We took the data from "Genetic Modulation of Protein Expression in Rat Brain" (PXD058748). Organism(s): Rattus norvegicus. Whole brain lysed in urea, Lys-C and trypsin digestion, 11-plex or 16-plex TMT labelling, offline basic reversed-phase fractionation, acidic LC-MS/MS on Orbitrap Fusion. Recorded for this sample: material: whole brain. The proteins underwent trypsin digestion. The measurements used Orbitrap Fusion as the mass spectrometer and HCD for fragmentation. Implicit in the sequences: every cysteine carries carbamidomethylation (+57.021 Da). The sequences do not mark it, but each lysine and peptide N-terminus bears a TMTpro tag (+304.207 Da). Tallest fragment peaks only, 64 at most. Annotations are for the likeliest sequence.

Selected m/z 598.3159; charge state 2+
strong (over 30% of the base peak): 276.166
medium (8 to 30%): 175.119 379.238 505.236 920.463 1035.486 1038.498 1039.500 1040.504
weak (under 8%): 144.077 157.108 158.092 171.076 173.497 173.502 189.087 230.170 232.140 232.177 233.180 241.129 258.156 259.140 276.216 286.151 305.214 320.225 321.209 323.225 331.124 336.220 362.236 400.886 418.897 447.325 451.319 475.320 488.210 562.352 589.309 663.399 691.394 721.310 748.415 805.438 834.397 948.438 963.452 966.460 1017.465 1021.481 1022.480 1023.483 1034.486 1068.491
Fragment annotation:
  175.12 y1+
  276.17 y2+
  505.24 y5+
  721.31 y7+
  834.40 y8+
  362.24 b1+
  475.32 b2+
  562.35 b3+
  691.39 b4+
  748.42 b5+
  805.44 b6+
  920.46 b7+
  157.11 y1-H2O+
  158.09 y1-NH3+
  258.16 y2-H2O+
  259.14 y2-NH3+
  488.21 y5-NH3+
  447.33 a2+
  663.40 a4+
  589.31 prec-H2O++
  331.12 internal SEGG
  305.21 tag ion
Peptide call: GISEGGDTR 0.99
Molecular formula: C42[13C]7H83N13[15N]2O19
Theoretical neutral mass: 1194.6165 Da
Mass error: +0.6 ppm
Intensity explained: 60%
Backbone bonds with an ion: 8 of 8
From protein: Coiled-coil domain containing 149 (Ccdc149, A0A8I6ARX4)
Protein positions: 530-538
Protein's organism: Rattus norvegicus
Precursor neutral mass: 1194.617 Da
Residues the ladder does not order: none